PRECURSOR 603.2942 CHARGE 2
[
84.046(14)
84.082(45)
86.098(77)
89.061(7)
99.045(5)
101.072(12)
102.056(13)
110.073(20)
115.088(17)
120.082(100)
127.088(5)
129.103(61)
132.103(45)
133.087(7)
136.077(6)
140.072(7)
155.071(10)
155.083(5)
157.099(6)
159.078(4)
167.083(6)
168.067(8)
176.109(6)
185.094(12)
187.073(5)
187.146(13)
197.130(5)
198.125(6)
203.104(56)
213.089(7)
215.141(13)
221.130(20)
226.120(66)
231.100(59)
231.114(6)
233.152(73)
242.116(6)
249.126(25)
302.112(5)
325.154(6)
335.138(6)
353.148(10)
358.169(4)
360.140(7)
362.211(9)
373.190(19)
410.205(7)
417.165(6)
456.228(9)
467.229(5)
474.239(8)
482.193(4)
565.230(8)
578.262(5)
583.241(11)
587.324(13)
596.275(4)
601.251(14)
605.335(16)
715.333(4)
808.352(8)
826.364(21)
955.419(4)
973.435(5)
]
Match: TEEGPSPQFTL [high, 99%]
Molecular formula: C53H80N12O20; Precursor mass error: +10.5 ppm; From protein: Programmed cell death protein 2-like (PDCD2L, Q9BRP1); Protein's organism: Homo sapiens; Precursor neutral mass: 1204.574 Da
Ion assignments:
[
84.046(14) [imm. E-H2O]
84.082(45) [?]
86.098(77) [imm. L/I]
89.061(7) [?]
99.045(5) [?]
101.072(12) [imm. Q]
102.056(13) [imm. E]
110.073(20) [?]
115.088(17) [?]
120.082(100) [imm. F]
127.088(5) [int(GP-CO)]
129.103(61) [?]
132.103(45) [y1]
133.087(7) [?]
136.077(6) [?]
140.072(7) [?]
155.071(10) [?]
155.083(5) [int(GP)]
157.099(6) [int(PS-CO)]
159.078(4) [int(EG-CO)]
167.083(6) [int(PS-H2O)]
168.067(8) [?]
176.109(6) [?]
185.094(12) [int(PS)]
187.073(5) [int(EG)]
187.146(13) [?]
197.130(5) [?]
198.125(6) [int(PQ-CO)]
203.104(56) [a2]
213.089(7) [b2-H2O]
215.141(13) [y2-H2O]
221.130(20) [int(FT-CO)]
226.120(66) [int(PQ)]
231.100(59) [b2]
231.114(6) [int(FT-H2O)]
233.152(73) [y2]
242.116(6) [int(GPS)]
249.126(25) [int(FT)]
302.112(5) [?]
325.154(6) [?]
335.138(6) [?]
353.148(10) [?]
358.169(4) [?]
360.140(7) [b3]
362.211(9) [y3-H2O]
373.190(19) [int(PQF)]
410.205(7) [int(PSPQ)]
417.165(6) [b4]
456.228(9) [?]
467.229(5) [?]
474.239(8) [int(PQFT)]
482.193(4) [?]
565.230(8) [?]
578.262(5) [?]
583.241(11) [b6-H2O]
587.324(13) [y5-H2O]
596.275(4) [?]
601.251(14) [b6]
605.335(16) [y5]
715.333(4) [?]
808.352(8) [b8-H2O]
826.364(21) [b8]
955.419(4) [b9-H2O]
973.435(5) [b9]
]

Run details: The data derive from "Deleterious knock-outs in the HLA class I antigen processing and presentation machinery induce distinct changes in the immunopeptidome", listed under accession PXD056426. Species of origin: Homo sapiens. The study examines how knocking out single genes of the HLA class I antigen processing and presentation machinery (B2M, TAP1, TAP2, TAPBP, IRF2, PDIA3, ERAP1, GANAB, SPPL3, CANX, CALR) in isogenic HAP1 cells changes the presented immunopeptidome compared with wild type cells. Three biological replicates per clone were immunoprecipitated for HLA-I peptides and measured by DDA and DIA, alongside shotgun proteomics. No protease was used to prepare these peptides. MS instrument: Q Exactive HF | fragmentation: HCD.